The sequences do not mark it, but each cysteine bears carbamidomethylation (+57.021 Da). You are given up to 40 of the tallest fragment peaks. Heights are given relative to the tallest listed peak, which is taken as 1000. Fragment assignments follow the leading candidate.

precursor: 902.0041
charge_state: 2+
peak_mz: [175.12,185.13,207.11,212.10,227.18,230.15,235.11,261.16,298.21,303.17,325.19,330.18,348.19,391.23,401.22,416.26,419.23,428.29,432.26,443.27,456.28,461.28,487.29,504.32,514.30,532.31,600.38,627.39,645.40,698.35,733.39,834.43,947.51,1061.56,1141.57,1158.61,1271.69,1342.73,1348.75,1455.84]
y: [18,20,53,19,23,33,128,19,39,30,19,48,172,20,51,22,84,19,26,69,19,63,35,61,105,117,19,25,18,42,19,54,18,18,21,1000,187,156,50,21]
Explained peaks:
| m/z | ion |
|---|---|
| 175.12 | y1 |
| 432.26 | y4 |
| 733.39 | y7 |
| 834.43 | y8 |
| 947.51 | y9 |
| 1061.56 | y10 |
| 1158.61 | y11 |
| 1271.69 | y12 |
| 1342.73 | y13 |
| 235.11 | b2 |
| 348.19 | b3 |
| 461.28 | b4 |
| 532.31 | b5 |
| 645.40 | b6 |
| 330.18 | b3-H2O |
| 443.27 | b4-H2O |
| 514.30 | b5-H2O |
| 627.39 | b6-H2O |
| 207.11 | a2 |
| 504.32 | a5 |
| 185.13 | int. LA |
| 212.10 | int. PN |
| 227.18 | int. LL |
| 261.16 | int. FL |
| 298.21 | int. LLA |
| 325.19 | int. LPN |
Likeliest peptide: SFLLALPNLTTAEVSAR
Confidence: almost certain, 99%
Mods: none | Formula: C81H135N21O25 | Mass error: -0.1 ppm | Measured neutral mass: 1801.994 Da | Residues the ladder does not order: S1-F2, T11-E13, V14-A16

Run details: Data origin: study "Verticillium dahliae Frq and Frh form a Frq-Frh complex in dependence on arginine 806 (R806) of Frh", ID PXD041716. Sample species: Verticillium dahliae JR2. Mycelia grown 2 days in simulated xylem medium in light; GFP-trap pull-down; chloroform-methanol extraction; trypsin digestion with RapiGest; StageTip cleanup; LC-MS/MS on Q Exactive HF (HCD); MaxQuant/Perseus label-free analysis. Conditions of this sample: strain: JR2; material: mycelium; medium: simulated xylem medium; time: 2 days; extract: GFP pull-down eluate. Protease for the digest: trypsin. The spectra were recorded on Q Exactive HF. Peaks come from MaxQuant's processed lists, in which most multiply charged fragments are given as 1+.